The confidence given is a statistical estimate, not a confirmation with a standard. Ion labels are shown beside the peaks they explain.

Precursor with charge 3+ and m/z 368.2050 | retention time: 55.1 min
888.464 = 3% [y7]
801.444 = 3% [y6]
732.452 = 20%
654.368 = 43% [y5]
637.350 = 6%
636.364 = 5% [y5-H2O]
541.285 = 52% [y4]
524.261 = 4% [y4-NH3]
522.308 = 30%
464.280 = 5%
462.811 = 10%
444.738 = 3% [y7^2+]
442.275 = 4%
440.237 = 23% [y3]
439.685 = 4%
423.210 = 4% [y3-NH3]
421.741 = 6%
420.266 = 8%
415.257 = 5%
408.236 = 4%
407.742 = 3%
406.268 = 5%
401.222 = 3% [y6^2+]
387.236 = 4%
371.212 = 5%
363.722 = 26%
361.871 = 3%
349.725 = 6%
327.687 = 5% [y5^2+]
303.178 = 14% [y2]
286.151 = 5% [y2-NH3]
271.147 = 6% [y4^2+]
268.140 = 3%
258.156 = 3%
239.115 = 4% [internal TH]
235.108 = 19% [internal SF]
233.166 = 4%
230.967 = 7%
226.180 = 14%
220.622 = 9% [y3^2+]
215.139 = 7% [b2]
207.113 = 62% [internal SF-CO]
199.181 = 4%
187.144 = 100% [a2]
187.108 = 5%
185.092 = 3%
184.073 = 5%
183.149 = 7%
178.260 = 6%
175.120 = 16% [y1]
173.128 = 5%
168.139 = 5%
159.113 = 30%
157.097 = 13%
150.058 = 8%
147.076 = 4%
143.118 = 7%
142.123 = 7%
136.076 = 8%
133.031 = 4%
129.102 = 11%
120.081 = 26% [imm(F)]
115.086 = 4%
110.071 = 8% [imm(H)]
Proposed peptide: TLSFLTHQR
Estimated probability: 99%
Mods: none
Chemical formula: C49H79N15O14
Theoretical neutral mass: 1101.5931 Da
Precursor mass error: +0.1 ppm
Share of listed intensity explained: 57%
Bond coverage: 7 of 8
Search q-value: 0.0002
Protein's organism: Homo sapiens
Precursor neutral mass: 1101.593 Da

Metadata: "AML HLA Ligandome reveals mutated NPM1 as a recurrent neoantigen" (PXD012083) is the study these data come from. Sample source (organism): Homo sapiens. Sample conditions: clinical group: acute myeloid leukemia; extract: HLA-bound peptides (immunoprecipitation). Undigested sample; no protease applied. Peptides were fragmented with HCD.